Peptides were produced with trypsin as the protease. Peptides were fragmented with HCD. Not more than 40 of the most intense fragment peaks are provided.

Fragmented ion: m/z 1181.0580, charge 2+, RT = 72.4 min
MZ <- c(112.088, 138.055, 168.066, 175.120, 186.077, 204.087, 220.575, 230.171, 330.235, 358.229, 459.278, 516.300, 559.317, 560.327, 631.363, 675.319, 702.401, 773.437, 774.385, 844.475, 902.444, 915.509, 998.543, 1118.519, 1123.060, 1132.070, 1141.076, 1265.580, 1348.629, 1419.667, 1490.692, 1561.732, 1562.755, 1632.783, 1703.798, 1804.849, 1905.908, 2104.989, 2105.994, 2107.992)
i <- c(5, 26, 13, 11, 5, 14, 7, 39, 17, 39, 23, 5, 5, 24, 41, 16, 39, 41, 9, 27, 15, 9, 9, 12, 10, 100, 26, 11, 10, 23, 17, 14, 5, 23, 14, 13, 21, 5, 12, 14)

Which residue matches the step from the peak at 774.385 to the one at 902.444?
Subtraction gives 128.059, which matches the residue mass of glutamine (Q) (128.059).

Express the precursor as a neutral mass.
2360.101 Da, which is the difference m/z − 1.00728 multiplied by 2.

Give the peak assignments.
- 175.120: y1 +R
- 675.319: y9
- 774.385: y10 +V
- 902.444: y11 +Q
- 1118.519: y13 +SE
- 1265.580: y14 +F
- 358.229: b1 +(tmt)-Q
- 459.278: b2 +T
- 560.327: b3 +T
- 631.363: b4 +A
- 702.401: b5 +A
- 773.437: b6 +A
- 844.475: b7 +A
- 915.509: b8 +A
- 1348.629: y15-H3PO4
- 1419.667: y16-H3PO4
- 1490.692: y17-H3PO4
- 1561.732: y18-H3PO4
- 1632.783: y19-H3PO4
- 1703.798: y20-H3PO4
- 1804.849: y21-H3PO4
- 1905.908: y22-H3PO4
- 998.543: b9-H3PO4
- 330.235: a1
- 1132.070: parent-H3PO4 2+
- 112.088: imm R-NH3
- 230.171: whole tag

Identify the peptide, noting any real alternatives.
(tmt)-QTTAAAAAT(ph)FSEQVGGGSGGAGR (98%)

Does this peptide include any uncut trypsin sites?
No.

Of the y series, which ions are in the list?
y1, y9, y10, y11, y13 and y14.

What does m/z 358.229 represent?
m/z 358.229 = b1; the first residue (Q), charge 1+.